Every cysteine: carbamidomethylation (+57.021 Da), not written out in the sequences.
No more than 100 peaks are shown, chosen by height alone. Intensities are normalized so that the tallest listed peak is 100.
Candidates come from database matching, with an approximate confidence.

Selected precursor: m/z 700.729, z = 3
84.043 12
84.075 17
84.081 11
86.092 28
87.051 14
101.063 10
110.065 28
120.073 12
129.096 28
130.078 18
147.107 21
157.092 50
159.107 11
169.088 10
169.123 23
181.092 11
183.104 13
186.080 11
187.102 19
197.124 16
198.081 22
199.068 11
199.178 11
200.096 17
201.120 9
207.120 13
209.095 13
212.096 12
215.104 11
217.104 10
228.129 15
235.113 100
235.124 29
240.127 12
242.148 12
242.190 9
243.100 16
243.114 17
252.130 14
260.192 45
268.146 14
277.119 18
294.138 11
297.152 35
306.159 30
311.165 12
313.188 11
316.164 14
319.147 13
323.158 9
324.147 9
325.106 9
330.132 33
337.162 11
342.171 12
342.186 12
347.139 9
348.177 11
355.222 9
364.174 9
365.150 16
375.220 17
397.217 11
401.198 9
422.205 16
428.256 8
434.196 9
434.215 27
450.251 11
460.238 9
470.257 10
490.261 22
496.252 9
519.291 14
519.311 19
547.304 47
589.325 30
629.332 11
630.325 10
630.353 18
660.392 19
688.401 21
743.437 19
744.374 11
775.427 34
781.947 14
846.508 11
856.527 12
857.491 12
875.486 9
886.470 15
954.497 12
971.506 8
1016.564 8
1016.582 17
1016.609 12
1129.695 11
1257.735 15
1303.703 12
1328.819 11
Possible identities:
#1 VGANPVPHAQILQSVVDDLK | near certain
Modified residues: none; Bond coverage: 13 of 19; Residues whose order the peaks leave open: V1-G2, P5-V6, P7-A9, L12-Q13, L19-K20
Peaks accounted for: [(84.043, "imm Q-NH3"), (84.081, "imm K-NH3"), (157.092, "b2"), (228.129, "b3"), (242.190, "y2-H2O"), (243.114, "int(GAN)"), (260.192, "y2"), (306.159, "int(PHA)"), (313.188, "int(AQI)"), (330.132, "int(VDD)"), (337.162, "int(HAQ)"), (342.171, "b4"), (375.220, "y3"), (401.198, "int(SVVD)"), (422.205, "b5-NH3"), (428.256, "int(LQSV)"), (434.215, "int(PHAQ)"), (450.251, "int(HAQI)"), (490.261, "y4"), (547.304, "int(PHAQI)"), (589.325, "y5"), (629.332, "y11 2+"), (660.392, "int(PHAQIL)"), (688.401, "y6"), (775.427, "y7"), (781.947, "y14 2+"), (886.470, "y8-NH3"), (954.497, "b10-NH3"), (971.506, "b10"), (1016.564, "y9"), (1257.735, "y11")]

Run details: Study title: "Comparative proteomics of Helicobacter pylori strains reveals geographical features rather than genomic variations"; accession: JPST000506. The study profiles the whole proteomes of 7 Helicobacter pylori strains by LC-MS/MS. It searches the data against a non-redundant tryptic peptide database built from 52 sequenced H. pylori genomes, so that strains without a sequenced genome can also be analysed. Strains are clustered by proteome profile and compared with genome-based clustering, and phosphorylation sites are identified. Conditions of this sample: organism: Helicobacter pylori. Enzymatic digestion was performed using trypsin.